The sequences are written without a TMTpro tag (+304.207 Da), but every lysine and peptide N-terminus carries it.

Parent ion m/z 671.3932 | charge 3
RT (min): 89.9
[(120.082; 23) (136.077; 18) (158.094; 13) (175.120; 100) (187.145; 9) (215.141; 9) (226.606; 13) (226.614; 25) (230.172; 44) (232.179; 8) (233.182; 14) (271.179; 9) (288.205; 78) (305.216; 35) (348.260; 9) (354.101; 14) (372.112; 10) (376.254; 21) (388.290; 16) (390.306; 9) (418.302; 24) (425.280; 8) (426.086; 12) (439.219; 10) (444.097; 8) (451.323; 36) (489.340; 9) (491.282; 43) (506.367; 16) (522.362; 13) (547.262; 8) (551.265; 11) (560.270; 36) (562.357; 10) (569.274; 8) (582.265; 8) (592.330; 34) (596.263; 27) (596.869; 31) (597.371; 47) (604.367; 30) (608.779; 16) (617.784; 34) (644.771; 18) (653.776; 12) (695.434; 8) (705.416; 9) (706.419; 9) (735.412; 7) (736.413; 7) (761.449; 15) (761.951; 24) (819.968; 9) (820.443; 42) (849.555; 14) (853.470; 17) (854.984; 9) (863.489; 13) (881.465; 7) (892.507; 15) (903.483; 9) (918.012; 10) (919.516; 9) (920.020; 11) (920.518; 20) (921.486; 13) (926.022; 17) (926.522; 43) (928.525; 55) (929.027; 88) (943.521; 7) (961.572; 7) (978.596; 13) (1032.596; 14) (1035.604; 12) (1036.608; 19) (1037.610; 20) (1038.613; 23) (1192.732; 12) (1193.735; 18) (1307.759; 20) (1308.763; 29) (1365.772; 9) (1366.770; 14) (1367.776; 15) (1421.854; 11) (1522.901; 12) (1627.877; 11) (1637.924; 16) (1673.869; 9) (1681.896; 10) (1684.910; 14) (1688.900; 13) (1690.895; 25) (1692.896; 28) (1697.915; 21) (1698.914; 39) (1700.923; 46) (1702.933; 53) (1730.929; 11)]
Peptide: ADTIDTIEKEIR (99%)
Mods: only the fixed ones
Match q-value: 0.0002
Taxon: Mus musculus
Precursor neutral mass: 2011.158 Da
Assignments: 158.09 [y1-NH3]; 175.12 [y1]; 271.18 [y2-NH3]; 288.21 [y2]; 305.22 [whole tag]; 348.26 [a1]; 376.25 [b1]; 425.28 [y4 2+]; 491.28 [b2]; 592.33 [b3]; 596.87 [y7 2+]; 705.42 [b4]; 761.45 [y10 2+]; 761.95 [y10 2+ M+1]; 820.44 [b5]; 849.56 [y4]; 903.48 [b6-H2O]; 921.49 [b6]; 961.57 [y5-NH3]; 978.60 [y5]; 1192.73 [y7]; 1193.74 [y7 M+1]; 1307.76 [y8]; 1308.76 [y8 M+1]

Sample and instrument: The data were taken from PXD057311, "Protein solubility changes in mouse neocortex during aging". Source species: Mus musculus. The study examines how protein solubility changes in mouse neocortex during aging, profiling the insoluble proteome (insolubilome) as a readout of proteostasis. Neocortex tissue fractions from mice of different ages were labelled with 18-plex TMT, pooled and fractionated, so every run contains all conditions. Sample conditions: run type: fraction series; material: neocortex; fraction: basic pH fraction 54. Proteins were proteolysed with trypsin. MS2 spectra: HCD, acquired on Orbitrap Exploris 480.